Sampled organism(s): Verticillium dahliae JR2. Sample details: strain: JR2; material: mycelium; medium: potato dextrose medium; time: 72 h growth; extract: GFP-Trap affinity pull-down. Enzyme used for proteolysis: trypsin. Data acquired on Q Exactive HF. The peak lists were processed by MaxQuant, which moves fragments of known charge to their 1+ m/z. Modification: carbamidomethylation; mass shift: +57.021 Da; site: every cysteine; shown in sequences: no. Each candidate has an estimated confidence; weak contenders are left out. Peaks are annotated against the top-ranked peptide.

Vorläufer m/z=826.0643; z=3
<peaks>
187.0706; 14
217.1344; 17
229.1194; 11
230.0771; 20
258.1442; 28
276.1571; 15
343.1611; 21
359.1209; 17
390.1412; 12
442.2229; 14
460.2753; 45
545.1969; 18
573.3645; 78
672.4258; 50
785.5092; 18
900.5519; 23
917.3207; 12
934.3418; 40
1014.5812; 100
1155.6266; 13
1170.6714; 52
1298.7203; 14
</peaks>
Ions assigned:
276.1571	y2 +EK
460.2753	y4 +AI
573.3645	y5 +I
672.4258	y6 +V
785.5092	y7 +L
900.5519	y8 +D
1014.5812	y9 +N
1170.6714	y11 +GV
1298.7203	y13 +GA
230.0771	b3 +DGG
359.1209	b4 +E
545.1969	b5 +W
934.3418	b8 +TQC
258.1442	y2-H2O
917.3207	b8-NH3
187.0706	internal GE
229.1194	internal DL
343.1611	internal NDL
390.1412	internal TQC
Assignment: DGGEWTQCPFGAGVNDLVIAIEK
Reliability: firm
PTMs: only the fixed ones
Formula: C109H166N28O36S
Matched intensity: 93%
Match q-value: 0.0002
From protein: Gamma interferon inducible lysosomal thiol reductase (BJF96_g8828, A0A2J8F0N3)
Residues whose order the peaks leave open: D1-G3, T6-C8, P9-F10, G11-A12, G13-V14, A20-I21, E22-K23